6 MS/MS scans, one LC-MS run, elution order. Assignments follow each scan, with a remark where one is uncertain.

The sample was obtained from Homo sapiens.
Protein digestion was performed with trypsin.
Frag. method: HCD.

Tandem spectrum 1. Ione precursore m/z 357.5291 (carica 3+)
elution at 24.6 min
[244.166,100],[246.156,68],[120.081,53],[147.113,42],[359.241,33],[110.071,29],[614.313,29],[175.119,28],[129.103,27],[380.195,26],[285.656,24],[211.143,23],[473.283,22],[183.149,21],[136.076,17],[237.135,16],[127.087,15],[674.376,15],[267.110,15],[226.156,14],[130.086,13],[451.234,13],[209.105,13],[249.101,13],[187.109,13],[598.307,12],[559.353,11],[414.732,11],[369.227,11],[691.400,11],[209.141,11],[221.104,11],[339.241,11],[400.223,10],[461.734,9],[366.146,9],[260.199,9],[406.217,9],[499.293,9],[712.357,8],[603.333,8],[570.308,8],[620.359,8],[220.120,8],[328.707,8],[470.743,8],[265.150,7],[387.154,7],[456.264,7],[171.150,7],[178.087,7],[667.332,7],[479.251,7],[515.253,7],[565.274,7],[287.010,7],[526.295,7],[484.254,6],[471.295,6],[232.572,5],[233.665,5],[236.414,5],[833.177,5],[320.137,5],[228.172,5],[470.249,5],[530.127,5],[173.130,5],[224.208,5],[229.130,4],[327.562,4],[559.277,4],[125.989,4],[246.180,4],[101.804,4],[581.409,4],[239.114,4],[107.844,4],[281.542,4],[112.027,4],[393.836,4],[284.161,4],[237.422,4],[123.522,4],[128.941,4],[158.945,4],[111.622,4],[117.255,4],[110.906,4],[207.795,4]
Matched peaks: y1 +R = 175.119; y2 +A = 246.156; y3 +I = 359.241; y4 +N = 473.283; y5 +F = 620.359; y6 +A = 691.400; y7++ +H = 414.732; y8++ +E = 479.251; b3 +LEH = 380.195; b4 +A = 451.234; b5 +F = 598.307; y2-NH3 = 229.130; y4-NH3 = 456.264; y5-NH3 = 603.333; y7-NH3++ = 406.217; y8-H2O++ = 470.249; y8-NH3++ = 470.743; a5 = 570.308; imm(H) = 110.071; imm(F) = 120.081
What it could be:
1. LEHAFNIAR, probability 0.99

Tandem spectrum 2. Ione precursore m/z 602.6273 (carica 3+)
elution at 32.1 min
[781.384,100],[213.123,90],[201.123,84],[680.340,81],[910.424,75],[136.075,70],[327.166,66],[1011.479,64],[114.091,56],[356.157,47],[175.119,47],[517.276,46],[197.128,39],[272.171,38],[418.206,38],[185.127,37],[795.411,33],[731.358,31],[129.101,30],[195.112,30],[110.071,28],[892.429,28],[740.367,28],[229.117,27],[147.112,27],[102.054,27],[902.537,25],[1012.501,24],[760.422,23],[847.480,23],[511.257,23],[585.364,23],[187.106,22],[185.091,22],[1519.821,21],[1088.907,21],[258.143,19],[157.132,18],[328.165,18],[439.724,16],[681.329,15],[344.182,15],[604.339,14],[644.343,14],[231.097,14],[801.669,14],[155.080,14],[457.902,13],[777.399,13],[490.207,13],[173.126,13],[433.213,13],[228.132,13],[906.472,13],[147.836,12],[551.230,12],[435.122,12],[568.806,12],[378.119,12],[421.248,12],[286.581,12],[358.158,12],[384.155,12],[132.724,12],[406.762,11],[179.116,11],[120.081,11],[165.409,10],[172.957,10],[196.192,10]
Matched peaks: y1 +R = 175.119; y3 +QD = 418.206; y4 +V = 517.276; y5 +Y = 680.340; y6 +T = 781.384; y7 +E = 910.424; y8 +T = 1011.479; y13++ = 740.367; b2 +[Acetyl]-VA = 213.123; b3 +N = 327.166; b5 +PS = 511.257; b8 +GNL = 795.411; y7-H2O = 892.429; y13-H2O++ = 731.358; b2-H2O = 195.112; b8-H2O = 777.399; a1 = 114.091; a2 = 185.127; internal-PS = 185.091; internal-TE = 231.097; internal-LTE = 344.182; internal-NPSG = 356.157; imm(E) = 102.054; imm(Y) = 136.075
What it could be:
1. [Acetyl]-VANPSGNLTETYVQDR, probability 0.99

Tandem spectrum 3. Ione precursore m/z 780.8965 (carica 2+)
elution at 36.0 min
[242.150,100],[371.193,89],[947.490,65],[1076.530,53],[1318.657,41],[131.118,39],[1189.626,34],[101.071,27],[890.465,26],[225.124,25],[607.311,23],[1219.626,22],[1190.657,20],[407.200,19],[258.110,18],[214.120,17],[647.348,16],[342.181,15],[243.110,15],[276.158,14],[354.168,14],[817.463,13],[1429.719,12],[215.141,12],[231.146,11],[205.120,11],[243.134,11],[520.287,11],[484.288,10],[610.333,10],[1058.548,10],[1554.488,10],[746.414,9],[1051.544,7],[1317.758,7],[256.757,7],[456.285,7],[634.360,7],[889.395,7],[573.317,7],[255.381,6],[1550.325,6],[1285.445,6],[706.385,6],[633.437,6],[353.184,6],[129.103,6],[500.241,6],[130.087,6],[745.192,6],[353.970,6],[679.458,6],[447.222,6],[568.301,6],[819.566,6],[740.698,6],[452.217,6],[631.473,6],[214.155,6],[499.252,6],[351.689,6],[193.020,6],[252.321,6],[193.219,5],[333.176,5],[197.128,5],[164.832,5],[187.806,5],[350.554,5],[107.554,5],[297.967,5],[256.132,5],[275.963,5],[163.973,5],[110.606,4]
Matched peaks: y2 +EK = 276.158; y3 +M = 407.200; y4 +I = 520.287; y5 +S = 607.311; y6 +V = 706.385; y8 +PS = 890.465; y9 +G = 947.490; y10 +E = 1076.530; y11 +I = 1189.626; y12 +E = 1318.657; b2 +LQ = 242.150; b3 +E = 371.193; y1-H2O = 129.103; y1-NH3 = 130.087; b2-NH3 = 225.124; b3-H2O = 353.184; b3-NH3 = 354.168; a2 = 214.155; internal-EI-CO = 215.141; internal-EI = 243.134; internal-QE = 258.110; imm(Q) = 101.071
What it could be:
1. LQEIEGPSVSIMEK via the M+1 peak, probability 0.90

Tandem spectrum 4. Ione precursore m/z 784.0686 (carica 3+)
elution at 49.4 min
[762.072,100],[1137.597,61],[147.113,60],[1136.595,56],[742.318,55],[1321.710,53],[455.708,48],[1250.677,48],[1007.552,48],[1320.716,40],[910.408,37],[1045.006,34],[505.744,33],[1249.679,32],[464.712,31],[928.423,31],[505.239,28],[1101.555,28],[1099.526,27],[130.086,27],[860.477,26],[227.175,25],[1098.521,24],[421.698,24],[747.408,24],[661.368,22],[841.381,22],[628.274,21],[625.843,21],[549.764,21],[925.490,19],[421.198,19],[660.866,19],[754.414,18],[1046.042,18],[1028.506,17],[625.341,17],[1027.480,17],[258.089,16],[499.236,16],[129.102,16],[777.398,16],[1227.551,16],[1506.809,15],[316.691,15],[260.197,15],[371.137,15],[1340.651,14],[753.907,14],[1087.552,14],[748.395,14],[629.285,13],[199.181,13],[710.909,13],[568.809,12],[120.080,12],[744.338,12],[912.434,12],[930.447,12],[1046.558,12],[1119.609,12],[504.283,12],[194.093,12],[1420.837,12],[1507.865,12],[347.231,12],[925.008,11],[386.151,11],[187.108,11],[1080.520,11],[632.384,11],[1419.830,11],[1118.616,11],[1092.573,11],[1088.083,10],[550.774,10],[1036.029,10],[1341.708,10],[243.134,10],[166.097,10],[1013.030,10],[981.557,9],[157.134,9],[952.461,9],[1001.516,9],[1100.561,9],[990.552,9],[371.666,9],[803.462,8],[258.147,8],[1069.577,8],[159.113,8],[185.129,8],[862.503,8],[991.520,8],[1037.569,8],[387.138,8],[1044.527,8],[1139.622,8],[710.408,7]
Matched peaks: y1 +K = 147.113; y2 +I = 260.197; y3 +S = 347.231; y5 +RE = 632.384; y5++ = 316.691; y6 +D = 747.408; y7 +L = 860.477; y8 +F = 1007.552; y8++ = 504.283; y9 +E = 1136.595; y9++ = 568.809; y10 +L = 1249.679; y10++ = 625.341; y11 +A = 1320.716; y11++ = 660.866; y12++ +V = 710.408; y13 +S = 1506.809; y13++ = 753.907; y14++ +V = 803.462; y16++ +EN[Deamidated] = 925.490; y18++ +QL = 1046.042; y1-H2O = 129.102; y1-NH3 = 130.086; b3-NH3 = 371.137; internal-SVA = 258.147; imm(F) = 120.080; y10++ isotope = 625.843; y11++ isotope = 661.368; y12++ isotope = 710.909; y13++ isotope = 754.414; y9 isotope = 1137.597; y10 isotope = 1250.677; y11 isotope = 1321.710
What it could be:
1. QMQLEN[Deamidated]VSVALEFLDRESIK, probability 0.50
2. QMQLENVSVALEFLDRESIK via the M+1 peak, probability 0.25
3. Q[Deamidated]MQLENVSVALEFLDRESIK, probability 0.20

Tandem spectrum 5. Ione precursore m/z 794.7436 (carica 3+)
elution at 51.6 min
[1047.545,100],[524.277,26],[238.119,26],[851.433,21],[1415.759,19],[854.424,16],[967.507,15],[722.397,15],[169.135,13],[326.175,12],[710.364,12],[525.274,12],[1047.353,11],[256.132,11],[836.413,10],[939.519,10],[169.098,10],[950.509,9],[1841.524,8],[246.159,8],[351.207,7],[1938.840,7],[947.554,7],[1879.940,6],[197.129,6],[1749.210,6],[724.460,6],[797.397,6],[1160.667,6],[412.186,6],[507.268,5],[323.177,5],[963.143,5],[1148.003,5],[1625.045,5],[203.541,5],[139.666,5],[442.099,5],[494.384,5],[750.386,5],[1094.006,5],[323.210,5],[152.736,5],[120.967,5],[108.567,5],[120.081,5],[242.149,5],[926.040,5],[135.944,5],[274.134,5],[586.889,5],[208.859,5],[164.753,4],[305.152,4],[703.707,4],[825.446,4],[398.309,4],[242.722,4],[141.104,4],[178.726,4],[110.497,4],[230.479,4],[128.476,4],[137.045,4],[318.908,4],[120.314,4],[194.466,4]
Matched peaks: y2 +AR = 246.159; y6 = 722.397; y7 +E = 851.433; y8 +V = 950.509; y9 +P = 1047.545; y9++ = 524.277; y13 = 1415.759; b5 = 412.186; b6 +L = 525.274; b8 +NA = 710.364; b9 +S = 797.397; b10 +G = 854.424; b11 +I = 967.507; b6-H2O = 507.268; b10-H2O = 836.413; internal-PAS-H2O = 238.119; internal-PAS = 256.132; internal-PVE = 326.175; imm(F) = 120.081
What it could be:
1. [Acetyl]-ASGPGLNASGIPASLPVEFTIDAR, probability 0.90

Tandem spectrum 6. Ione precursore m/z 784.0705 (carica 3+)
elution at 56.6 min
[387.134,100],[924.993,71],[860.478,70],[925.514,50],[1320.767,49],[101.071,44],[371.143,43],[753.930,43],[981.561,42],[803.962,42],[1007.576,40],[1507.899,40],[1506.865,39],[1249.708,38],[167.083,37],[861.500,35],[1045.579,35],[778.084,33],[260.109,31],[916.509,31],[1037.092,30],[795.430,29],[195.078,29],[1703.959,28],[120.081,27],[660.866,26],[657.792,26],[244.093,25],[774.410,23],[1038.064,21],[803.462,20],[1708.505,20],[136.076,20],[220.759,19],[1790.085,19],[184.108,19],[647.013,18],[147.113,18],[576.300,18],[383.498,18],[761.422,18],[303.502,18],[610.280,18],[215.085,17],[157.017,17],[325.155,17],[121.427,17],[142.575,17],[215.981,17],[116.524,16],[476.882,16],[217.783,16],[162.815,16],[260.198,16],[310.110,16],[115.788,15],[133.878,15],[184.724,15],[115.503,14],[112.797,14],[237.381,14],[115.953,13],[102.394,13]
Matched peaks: y1 +K = 147.113; y2 +I = 260.198; y7 = 860.478; y11++ = 660.866; y14++ +VSV = 803.462; y16++ +EN = 924.993; y18++ +QL = 1045.579; b3-H2O = 371.143; imm(Q) = 101.071; imm(F) = 120.081
What it could be:
1. Q[Deamidated]MQLENVSVALEFLDRESIK, probability 0.40
2. QMQ[Deamidated]LENVSVALEFLDRESIK, probability 0.30
3. QMQLENVSVALEFLDRESIK via the M+1 peak, probability 0.20